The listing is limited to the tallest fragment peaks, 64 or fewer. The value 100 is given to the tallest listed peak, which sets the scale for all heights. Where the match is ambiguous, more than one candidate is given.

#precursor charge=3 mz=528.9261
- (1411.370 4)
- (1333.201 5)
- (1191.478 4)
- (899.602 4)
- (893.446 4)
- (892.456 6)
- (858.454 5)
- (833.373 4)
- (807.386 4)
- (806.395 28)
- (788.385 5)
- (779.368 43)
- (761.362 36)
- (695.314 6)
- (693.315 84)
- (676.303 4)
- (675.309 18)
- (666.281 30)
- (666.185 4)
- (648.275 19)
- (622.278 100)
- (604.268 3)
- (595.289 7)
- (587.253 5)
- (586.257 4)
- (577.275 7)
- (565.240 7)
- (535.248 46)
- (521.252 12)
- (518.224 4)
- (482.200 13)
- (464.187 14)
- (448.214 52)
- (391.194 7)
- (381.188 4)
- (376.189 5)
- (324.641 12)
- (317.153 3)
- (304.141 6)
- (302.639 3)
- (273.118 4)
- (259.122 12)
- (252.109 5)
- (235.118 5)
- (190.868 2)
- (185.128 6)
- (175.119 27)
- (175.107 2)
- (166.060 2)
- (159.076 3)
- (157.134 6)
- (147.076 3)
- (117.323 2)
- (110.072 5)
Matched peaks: 175.119 is y1 +R; 391.194 is y3 +TD; 448.214 is y4 +G; 535.248 is y5 +S; 622.278 is y6 +S; 693.315 is y7 +A; 806.395 is y8 +L; 565.240 is b5; 666.281 is b6 +T; 779.368 is b7 +I; 892.456 is b8 +L; 273.118 is y2-NH3; 518.224 is y5-NH3; 259.122 is y5-H2O 2+; 604.268 is y6-H2O; 302.639 is y6-H2O 2+; 675.309 is y7-H2O; 788.385 is y8-H2O; 304.141 is b3-H2O; 648.275 is b6-H2O; 324.641 is b6-H2O 2+; 761.362 is b7-H2O; 157.134 is internal LA-CO; 159.076 is internal AS; 185.128 is internal LA; 235.118 is internal PH; 252.109 is internal HN; 482.200 is internal HNET; 110.072 is H immonium
First choice: SPHNETILASSGTDR, 99%
Molecular formula: C64H105N21O26; Calculated monoisotopic mass: 1583.7540 Da; Mass error: +1.6 ppm; Share of listed intensity explained: 83%; Bond coverage: 9 of 14; Neutral mass: 1583.756 Da; Order not fixed by the main ion series: S1-E5, T13-D14

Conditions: Taxonomy: Homo sapiens. Tandem mass spectra were obtained by HCD.